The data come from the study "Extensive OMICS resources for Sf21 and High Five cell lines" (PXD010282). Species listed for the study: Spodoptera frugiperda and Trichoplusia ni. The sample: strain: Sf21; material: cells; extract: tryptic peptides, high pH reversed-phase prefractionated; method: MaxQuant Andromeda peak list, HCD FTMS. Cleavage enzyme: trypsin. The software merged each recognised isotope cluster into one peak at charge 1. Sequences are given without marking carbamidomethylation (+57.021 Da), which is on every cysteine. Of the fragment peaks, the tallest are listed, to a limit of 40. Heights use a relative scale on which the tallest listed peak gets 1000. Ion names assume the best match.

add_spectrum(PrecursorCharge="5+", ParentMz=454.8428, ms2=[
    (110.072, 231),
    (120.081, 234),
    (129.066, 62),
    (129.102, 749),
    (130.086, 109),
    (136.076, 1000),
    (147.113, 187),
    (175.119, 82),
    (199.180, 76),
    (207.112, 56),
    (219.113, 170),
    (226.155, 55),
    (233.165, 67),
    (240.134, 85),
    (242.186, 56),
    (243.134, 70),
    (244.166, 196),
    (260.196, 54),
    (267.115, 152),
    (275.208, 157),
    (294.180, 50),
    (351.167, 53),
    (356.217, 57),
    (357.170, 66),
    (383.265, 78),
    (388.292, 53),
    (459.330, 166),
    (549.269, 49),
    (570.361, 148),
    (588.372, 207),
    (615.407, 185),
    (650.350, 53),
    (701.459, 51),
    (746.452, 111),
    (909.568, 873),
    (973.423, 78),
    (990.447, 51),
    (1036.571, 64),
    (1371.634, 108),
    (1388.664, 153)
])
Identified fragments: y1 +K (147.11), y2 +K (275.21), y3 +I (388.29), y4 +A (459.33), y5 +E (588.37), y6 +L (701.46), y9 +GDY (1036.57), y1-H2O (129.10), y1-NH3 (130.09), y5-H2O (570.36), b8-H2O (990.45), b12-H2O (1388.66), imm. H (110.07), imm. Y (136.08)
Hits: {"EQKPEVCHLLGDYLEAIKK": "90%"}
Formula: C101H164N26O31S; Theoretical neutral mass: 2269.1777 Da; Precursor error: -0.0 ppm; Bonds covered: 7 of 18; Neutral mass: 2269.178 Da; Order taken from the database: E1-L10, G11-Y13